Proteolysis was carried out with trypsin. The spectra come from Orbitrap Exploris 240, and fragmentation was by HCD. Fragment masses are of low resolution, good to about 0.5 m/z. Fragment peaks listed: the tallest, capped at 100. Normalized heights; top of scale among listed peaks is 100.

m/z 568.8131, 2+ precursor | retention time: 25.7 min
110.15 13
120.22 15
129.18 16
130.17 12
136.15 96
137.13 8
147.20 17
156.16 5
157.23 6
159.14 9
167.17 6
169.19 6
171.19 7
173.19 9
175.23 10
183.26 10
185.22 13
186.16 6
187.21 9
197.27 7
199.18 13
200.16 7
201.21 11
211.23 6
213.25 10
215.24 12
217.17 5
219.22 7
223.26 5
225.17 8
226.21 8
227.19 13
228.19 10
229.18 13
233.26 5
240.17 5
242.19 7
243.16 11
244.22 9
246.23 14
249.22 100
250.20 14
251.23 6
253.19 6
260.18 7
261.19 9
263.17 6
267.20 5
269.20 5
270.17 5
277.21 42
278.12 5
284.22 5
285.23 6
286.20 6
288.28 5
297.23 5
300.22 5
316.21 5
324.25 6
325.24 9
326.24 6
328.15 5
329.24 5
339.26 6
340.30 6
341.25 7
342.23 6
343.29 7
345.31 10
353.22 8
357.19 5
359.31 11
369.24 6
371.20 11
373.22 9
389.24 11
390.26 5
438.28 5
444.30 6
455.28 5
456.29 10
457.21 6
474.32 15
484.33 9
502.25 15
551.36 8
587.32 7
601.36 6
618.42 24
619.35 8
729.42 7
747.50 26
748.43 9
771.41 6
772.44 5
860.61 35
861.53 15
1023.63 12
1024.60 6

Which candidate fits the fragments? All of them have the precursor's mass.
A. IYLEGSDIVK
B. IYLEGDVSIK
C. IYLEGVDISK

Answer: A
Number of matched b and y ions: 10 for A, 8 for B and 7 for C.

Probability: 0.99
Peak labels: 129.18 = y1-H2O; 136.15 = immonium Y; 147.20 = y1; 229.18 = y2-NH3; 246.23 = y2; 249.22 = a2; 277.21 = b2; 359.31 = y3; 474.32 = y4; 601.36 = y6-NH3; 618.42 = y6; 619.35 = y6 isotope; 729.42 = y7-H2O; 747.50 = y7; 748.43 = y7 isotope; 860.61 = y8; 861.53 = y8 isotope; 1023.63 = y9; 1024.60 = y9 isotope